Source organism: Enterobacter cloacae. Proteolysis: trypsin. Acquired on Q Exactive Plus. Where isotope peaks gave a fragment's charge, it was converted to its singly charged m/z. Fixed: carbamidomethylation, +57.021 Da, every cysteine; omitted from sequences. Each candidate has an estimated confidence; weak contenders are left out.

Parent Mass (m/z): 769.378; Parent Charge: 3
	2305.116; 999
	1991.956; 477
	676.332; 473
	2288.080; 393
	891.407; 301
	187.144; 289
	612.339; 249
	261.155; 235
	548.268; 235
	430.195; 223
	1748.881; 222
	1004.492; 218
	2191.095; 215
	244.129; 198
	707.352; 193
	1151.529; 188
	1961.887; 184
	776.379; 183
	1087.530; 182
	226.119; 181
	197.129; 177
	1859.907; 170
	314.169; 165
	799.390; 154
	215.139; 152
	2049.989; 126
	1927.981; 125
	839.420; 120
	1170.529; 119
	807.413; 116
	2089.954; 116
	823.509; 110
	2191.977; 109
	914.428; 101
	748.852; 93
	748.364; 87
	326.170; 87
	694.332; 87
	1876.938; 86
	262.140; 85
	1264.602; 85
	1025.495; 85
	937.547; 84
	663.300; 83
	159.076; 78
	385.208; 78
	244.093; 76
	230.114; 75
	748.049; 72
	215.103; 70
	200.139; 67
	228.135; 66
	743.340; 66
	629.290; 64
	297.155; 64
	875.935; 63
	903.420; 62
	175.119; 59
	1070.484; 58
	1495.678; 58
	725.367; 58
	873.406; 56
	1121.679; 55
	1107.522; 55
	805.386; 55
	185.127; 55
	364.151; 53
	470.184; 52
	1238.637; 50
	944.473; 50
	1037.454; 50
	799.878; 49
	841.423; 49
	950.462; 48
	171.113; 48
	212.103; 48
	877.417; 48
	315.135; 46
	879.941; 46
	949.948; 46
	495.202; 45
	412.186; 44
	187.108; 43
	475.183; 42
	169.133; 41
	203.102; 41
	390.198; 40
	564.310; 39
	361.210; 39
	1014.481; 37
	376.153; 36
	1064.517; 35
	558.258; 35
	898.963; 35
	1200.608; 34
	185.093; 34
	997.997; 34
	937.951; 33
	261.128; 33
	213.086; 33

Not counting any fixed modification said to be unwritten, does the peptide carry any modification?
Yes, the following: oxidation on M12.

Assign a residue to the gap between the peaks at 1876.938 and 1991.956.
Gap: 115.018 | Match: aspartate (D) | Residue mass: 115.027

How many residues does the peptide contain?
It has 21 residues.

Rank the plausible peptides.
#1 DAKDQAGIDKIM[+15.9949]IDLDGTENK (confidence 99%)

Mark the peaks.
- y18+, 1991.956
- y8+, 891.407
- y2+, 261.155
- y5+, 548.268
- b4+, 430.195
- y16+, 1748.881
- y9+, 1004.492
- y20+, 2191.095
- y2-NH3+, 244.129
- y10+, 1151.529
- y7+, 776.379
- y20-NH3++, 1087.530
- y17-NH3+, 1859.907
- b8+, 799.390
- y15++, 839.420
- b9+, 914.428
- y17+, 1876.938
- y11+, 1264.602
- b10-NH3+, 1025.495
- y6+, 663.300
- a2+, 159.076
- prec-CH4SO+++, 748.049
- b6+, 629.290
- b3-H2O+, 297.155
- y8-H2O+, 873.406
- b12-CH4SO+, 1238.637
- b18-NH3++, 950.462
- b16++, 879.941
- b18-H2O++, 949.948
- b4-H2O+, 412.186
- y3+, 390.198
- b19-H2O++, 1014.481
- internal-M[+15.9949]ID, 376.153
- b5+, 558.258
- y11-CH4SO+, 1200.608

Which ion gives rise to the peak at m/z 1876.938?
The ion y17+ accounts for m/z 1876.938: the last 17 residues (QAGIDKIMIDLDGTENK), charge 1+.

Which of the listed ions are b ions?
b4, b5, b6, b8, b9 and b16.

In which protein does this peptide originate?
Enolase (eno, A0AB37VLA4), residues 83 to 103; the same sequence is also encoded elsewhere (other genes: 1).

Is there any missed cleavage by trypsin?
Uncut after K3 and K10; total 2.